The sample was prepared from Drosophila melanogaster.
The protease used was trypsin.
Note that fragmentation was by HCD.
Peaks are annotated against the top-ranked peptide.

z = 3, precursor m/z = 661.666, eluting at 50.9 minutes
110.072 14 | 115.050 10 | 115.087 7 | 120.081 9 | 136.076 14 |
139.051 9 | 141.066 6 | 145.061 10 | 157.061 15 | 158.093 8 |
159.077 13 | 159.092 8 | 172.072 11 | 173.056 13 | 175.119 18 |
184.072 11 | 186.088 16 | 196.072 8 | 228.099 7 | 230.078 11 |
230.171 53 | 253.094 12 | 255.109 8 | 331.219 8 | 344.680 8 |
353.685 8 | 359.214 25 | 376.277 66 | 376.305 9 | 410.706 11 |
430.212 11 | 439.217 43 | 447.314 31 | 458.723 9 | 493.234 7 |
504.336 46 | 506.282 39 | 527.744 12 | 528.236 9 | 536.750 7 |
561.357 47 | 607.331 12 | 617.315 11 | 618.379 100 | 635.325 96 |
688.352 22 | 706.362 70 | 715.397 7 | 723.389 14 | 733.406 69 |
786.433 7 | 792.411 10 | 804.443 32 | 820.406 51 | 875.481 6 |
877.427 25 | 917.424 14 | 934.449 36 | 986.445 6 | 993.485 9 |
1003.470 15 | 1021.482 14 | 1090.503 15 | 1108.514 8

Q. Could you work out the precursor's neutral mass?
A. It comes to 1981.976 Da, via (m/z − 1.00728) × 3.

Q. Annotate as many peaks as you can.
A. 376.277 -> y1, 447.314 -> y2, 504.336 -> y3, 561.357 -> y4, 618.379 -> y5, 733.406 -> y6, 804.443 -> y7, 875.481 -> y8, 359.214 -> b1, 506.282 -> b2, 635.325 -> b3, 706.362 -> b4, 820.406 -> b5, 877.427 -> b6, 934.449 -> b7, 1021.482 -> b8, 1108.514 -> b9, 617.315 -> b3-18, 688.352 -> b4-18, 917.424 -> b7-17, 1003.470 -> b8-18, 1090.503 -> b9-18, 331.219 -> a1, 607.331 -> a3, 792.411 -> a5, 993.485 -> a8, 115.050 -> internal-GG, 141.066 -> internal-SA-18, 145.061 -> internal-GS, 158.093 -> internal-AN-28, 159.077 -> internal-SA, 172.072 -> internal-NG, 173.056 -> internal-N[Deamidated]G, 186.088 -> internal-AN, 230.078 -> internal-N[Deamidated]GG, 120.081 -> F immonium, 230.171 -> intact tag

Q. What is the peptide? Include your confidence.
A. [TMT6plex]-EFEANGGSSAAN[Deamidated]GGGAK[TMT6plex] 99%